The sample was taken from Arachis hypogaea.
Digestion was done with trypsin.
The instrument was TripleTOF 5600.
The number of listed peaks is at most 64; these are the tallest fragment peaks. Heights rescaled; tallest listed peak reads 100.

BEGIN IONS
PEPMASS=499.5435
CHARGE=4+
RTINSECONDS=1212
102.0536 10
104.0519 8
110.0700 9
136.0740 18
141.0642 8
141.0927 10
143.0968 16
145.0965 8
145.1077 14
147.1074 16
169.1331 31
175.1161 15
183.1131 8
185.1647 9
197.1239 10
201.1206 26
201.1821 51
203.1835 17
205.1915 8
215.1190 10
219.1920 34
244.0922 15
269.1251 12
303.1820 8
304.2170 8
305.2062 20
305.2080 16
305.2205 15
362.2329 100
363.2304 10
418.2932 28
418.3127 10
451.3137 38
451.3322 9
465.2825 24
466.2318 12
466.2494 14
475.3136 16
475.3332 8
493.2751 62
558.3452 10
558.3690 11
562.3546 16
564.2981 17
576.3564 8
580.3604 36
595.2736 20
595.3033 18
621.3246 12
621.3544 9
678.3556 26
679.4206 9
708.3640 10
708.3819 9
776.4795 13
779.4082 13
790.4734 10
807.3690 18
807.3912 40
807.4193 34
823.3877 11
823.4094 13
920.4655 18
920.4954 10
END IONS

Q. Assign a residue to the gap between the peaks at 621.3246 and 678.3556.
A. The observed gap, 57.0310, agrees with the residue mass of glycine (G), 57.0215.

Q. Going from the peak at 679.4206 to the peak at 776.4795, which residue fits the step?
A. The gap comes to 97.0589. The residue that fits is proline (P), residue mass 97.0528.

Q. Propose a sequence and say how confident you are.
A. (itraq8)-GMAGGELVVTPVEK(itraq8) (firm, 99%)

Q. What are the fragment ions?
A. 102.05 immonium E, 104.05 immonium M, 244.09 internal GGE, 362.23 b1+, 451.31 y1+, 465.28 a2+, 493.28 b2+, 562.35 y2-H2O+, 580.36 y2+, 621.32 b4+, 678.36 b5+, 679.42 y3+, 776.48 y4+, 807.39 b6+, 920.50 b7+

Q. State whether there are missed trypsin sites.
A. There are none.

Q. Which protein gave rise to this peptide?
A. glutamate synthase (ferredoxin) (Ahy_B06g080360, A0A444YHX7), residues 1473 to 1486; it is shared, with other genes numbering 1.

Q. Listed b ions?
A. b1, b2, b4, b5, b6 and b7.

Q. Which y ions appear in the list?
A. y1, y2, y3 and y4.